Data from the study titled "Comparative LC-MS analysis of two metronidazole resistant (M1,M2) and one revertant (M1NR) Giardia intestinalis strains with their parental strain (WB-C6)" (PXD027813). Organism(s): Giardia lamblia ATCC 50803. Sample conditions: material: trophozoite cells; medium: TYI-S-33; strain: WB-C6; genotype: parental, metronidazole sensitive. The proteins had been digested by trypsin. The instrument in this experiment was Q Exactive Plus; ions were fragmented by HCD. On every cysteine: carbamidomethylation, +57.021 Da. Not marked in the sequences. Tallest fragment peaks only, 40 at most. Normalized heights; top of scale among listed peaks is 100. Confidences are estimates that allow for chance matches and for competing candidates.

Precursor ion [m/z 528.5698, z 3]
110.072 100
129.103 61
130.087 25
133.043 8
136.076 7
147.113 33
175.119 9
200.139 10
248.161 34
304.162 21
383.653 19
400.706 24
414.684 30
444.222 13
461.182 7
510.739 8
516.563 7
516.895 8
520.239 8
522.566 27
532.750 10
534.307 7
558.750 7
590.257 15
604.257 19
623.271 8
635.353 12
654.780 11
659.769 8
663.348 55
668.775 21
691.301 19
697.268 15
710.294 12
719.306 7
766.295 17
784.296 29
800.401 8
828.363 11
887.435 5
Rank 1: RLYTEHSCCETK, 99%
Modifications: only the fixed ones; Calculated mass: 1582.6868 Da; Explained intensity: 76%; Bond coverage: 7 of 11; Observed mass: 1582.688 Da
Fragment annotation: y1 (147.113) | y2 (248.161) | y5 (697.268) | y6 (784.296) | y7^2+ (461.182) | b4 (534.307) | b5 (663.348) | b6 (800.401) | b6^2+ (400.706) | b7 (887.435) | b7^2+ (444.222) | b9^2+ (604.257) | b10^2+ (668.775) | b11^2+ (719.306) | y1-18 (129.103) | y1-17 (130.087) | y6-18 (766.295) | y6-18^2+ (383.653) | b10-18^2+ (659.769) | b11-18^2+ (710.294) | a5 (635.353) | prec-18^3+ (522.566) | immonium H (110.072) | immonium C(cam) (133.043) | immonium Y (136.076)